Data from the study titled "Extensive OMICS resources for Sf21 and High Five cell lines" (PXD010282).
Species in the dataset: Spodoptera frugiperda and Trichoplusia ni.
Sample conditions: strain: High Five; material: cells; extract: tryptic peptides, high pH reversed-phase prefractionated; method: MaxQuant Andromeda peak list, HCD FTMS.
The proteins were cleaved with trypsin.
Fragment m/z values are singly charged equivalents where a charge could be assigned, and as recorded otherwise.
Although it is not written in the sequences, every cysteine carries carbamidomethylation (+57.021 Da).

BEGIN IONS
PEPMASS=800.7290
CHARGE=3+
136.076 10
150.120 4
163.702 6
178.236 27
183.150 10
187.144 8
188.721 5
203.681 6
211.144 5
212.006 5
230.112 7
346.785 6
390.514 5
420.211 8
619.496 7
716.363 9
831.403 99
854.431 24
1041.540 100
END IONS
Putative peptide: IGDTQEPIYENVPLPWQSEGK, 60%
Measured neutral mass: 2399.165 Da
Matched peaks: 136.076 is Y immonium, 183.150 is int(PI-CO), 211.144 is int(PI), 230.112 is int(TQ), 420.211 is y(4), 716.363 is int(PIYENV), 831.403 is y(7), 854.431 is b(8), 1041.540 is y(9)